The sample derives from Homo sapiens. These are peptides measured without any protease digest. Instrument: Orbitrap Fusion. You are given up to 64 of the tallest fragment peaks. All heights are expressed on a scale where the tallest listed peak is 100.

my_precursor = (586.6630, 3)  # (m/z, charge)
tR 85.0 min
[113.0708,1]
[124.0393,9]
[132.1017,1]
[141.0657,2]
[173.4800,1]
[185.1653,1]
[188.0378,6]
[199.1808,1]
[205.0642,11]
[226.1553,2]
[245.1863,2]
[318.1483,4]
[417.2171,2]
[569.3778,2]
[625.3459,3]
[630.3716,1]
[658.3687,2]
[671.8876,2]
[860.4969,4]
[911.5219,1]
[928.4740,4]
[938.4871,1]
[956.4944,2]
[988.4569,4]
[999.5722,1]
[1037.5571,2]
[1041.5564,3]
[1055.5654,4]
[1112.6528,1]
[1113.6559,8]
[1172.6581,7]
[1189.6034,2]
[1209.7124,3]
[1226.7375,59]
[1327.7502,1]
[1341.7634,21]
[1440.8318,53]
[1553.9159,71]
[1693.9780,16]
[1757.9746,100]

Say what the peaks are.
132.1017  y1
245.1863  y2
569.3778  y5
860.4969  y8
1226.7375  y11
1341.7634  y12
1440.8318  y13
1553.9159  y14
205.0642  b2
318.1483  b3
417.2171  b4
1189.6034  b11
999.5722  y9-NH3
1112.6528  y10-NH3
1209.7124  y11-NH3
141.0657  b2-CH4SO
1757.9746  parent
658.3687  int. PLRSGF

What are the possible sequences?
GM(+15.99)IVDPLRSGFPRALI 0.99

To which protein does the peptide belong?
Proteasome inhibitor PI31 subunit (PSMF1, Q92530), residues 207 to 222.

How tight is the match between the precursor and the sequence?
Using the theoretical m/z of 586.6625, one obtains an error of +0.8 ppm.

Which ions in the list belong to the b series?
b2, b3, b4 and b11.